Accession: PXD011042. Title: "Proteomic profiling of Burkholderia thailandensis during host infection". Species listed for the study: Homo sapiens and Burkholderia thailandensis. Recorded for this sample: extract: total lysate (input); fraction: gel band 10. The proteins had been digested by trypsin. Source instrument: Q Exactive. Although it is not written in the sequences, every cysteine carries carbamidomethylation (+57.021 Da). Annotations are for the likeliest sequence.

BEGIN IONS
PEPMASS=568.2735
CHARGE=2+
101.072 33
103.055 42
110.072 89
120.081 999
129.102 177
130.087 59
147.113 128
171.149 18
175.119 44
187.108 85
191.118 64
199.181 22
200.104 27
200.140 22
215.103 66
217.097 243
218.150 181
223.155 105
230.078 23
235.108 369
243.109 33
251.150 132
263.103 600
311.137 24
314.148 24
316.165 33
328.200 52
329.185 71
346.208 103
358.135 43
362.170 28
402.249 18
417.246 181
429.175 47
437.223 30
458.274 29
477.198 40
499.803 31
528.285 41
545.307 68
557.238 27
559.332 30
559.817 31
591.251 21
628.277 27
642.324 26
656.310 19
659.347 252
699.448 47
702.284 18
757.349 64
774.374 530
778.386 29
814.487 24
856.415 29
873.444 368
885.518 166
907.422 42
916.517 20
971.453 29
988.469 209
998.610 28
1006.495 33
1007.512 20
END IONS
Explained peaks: 147.113 (y1+ +K) | 218.150 (y2+ +A) | 346.208 (y3+ +Q) | 417.246 (y4+ +A) | 545.307 (y5+ +Q) | 659.347 (y6+ +N) | 774.374 (y7+ +D) | 873.444 (y8+ +V) | 437.223 (y8++) | 988.469 (y9+ +D) | 263.103 (b2+ +FD) | 362.170 (b3+ +V) | 477.198 (b4+ +D) | 129.102 (y1-H2O+) | 130.087 (y1-NH3+) | 200.140 (y2-H2O+) | 328.200 (y3-H2O+) | 329.185 (y3-NH3+) | 642.324 (y6-NH3+) | 757.349 (y7-NH3+) | 856.415 (y8-NH3+) | 235.108 (a2+) | 187.108 (int(DV-CO)) | 200.104 (int(QA)) | 215.103 (int(DV)) | 230.078 (int(DN)) | 243.109 (int(NQ)) | 314.148 (int(NQA)) | 358.135 (int(DNQ)) | 429.175 (int(DNQA)) | 101.072 (immonium Q) | 120.081 (immonium F)
Proposed sequence: FDVDNQAQAK, very strong, 99%
Monoisotopic mass: 1134.5306 Da; Explained intensity: 76%; Bonds covered: 9 of 9; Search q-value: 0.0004; From protein: TonB-dependent siderophore receptor family protein (C7S16_0599, A0AAW9D3B9); Position in protein: 380-389; Organism: Burkholderia thailandensis; Residues whose order the peaks leave open: none